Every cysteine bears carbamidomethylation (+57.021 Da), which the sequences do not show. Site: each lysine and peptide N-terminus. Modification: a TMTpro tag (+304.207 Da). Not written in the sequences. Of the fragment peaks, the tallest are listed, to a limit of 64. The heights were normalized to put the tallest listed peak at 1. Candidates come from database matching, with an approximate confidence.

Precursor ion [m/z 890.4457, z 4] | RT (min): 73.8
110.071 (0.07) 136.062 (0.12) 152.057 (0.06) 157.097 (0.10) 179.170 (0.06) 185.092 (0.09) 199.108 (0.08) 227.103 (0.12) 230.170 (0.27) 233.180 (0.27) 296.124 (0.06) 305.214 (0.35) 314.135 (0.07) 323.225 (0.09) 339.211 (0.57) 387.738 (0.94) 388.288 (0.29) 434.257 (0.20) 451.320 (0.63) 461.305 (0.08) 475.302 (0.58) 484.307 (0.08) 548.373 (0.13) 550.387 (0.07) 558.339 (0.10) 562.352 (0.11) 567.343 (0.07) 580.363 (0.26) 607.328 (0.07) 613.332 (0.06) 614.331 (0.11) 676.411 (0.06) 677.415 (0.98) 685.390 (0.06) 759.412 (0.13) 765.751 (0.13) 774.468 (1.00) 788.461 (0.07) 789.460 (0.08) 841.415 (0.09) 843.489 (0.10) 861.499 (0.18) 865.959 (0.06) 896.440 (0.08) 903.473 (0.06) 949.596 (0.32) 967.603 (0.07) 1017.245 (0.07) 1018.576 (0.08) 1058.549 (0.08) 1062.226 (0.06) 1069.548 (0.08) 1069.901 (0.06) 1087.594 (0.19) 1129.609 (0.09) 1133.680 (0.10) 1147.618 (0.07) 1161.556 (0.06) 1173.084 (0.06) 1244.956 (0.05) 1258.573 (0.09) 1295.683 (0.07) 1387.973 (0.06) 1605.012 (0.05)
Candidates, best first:
- EKT[+79.9663]PS[+79.9663]PKEEDEEPESPPEK [fair]
- EKTPS[+79.9663]PKEEDEEPES[+79.9663]PPEK [speculative]
- EKT[+79.9663]PSPKEEDEEPES[+79.9663]PPEK [speculative]
The fragments leave the site open.
Protein: Nuclear ubiquitous casein and cyclin-dependent kinase substrate 1 (NUCKS1, Q9H1E3); Residues: 200-218; Precursor neutral mass: 3557.754 Da
Assignments, taking the likeliest candidate:
110.071 (0.07)(?) 136.062 (0.12)(?) 152.057 (0.06)(?) 157.097 (0.10)(int SP-CO) 179.170 (0.06)(?) 185.092 (0.09)(int SP) 199.108 (0.08)(int EP-CO) 227.103 (0.12)(int EP) 230.170 (0.27)(?) 233.180 (0.27)(?) 296.124 (0.06)(int PES-H2O) 305.214 (0.35)(tag ion) 314.135 (0.07)(int PES) 323.225 (0.09)(?) 339.211 (0.57)(y3 2+) 387.738 (0.94)(y4 2+) 388.288 (0.29)(?) 434.257 (0.20)(b1) 451.320 (0.63)(y1) 461.305 (0.08)(?) 475.302 (0.58)(b3-H3PO4 2+) 484.307 (0.08)(?) 548.373 (0.13)(?) 550.387 (0.07)(?) 558.339 (0.10)(?) 562.352 (0.11)(y2-H2O) 567.343 (0.07)(?) 580.363 (0.26)(y2) 607.328 (0.07)(b5-H3PO4 2+) 613.332 (0.06)(?) 614.331 (0.11)(b7 3+) 676.411 (0.06)(?) 677.415 (0.98)(y3) 685.390 (0.06)(?) 759.412 (0.13)(?) 765.751 (0.13)(?) 774.468 (1.00)(y4) 788.461 (0.07)(?) 789.460 (0.08)(?) 841.415 (0.09)(?) 843.489 (0.10)(y5-H2O) 861.499 (0.18)(y5) 865.959 (0.06)(prec-H3PO4 4+) 896.440 (0.08)(?) 903.473 (0.06)(int PKEED) 949.596 (0.32)(b3-H3PO4) 967.603 (0.07)(?) 1017.245 (0.07)(?) 1018.576 (0.08)(?) 1058.549 (0.08)(?) 1062.226 (0.06)(?) 1069.548 (0.08)(?) 1069.901 (0.06)(?) 1087.594 (0.19)(y7) 1129.609 (0.09)(?) 1133.680 (0.10)(?) 1147.618 (0.07)(?) 1161.556 (0.06)(?) 1173.084 (0.06)(?) 1244.956 (0.05)(?) 1258.573 (0.09)(?) 1295.683 (0.07)(?) 1387.973 (0.06)(?) 1605.012 (0.05)(?)

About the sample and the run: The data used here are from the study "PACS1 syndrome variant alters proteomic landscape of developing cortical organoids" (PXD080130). Species sampled: Homo sapiens. Conditions of this sample: material: cortical organoids. Peptides were generated by digestion with trypsin. Acquisition details: instrument Orbitrap Fusion Lumos, fragmentation HCD.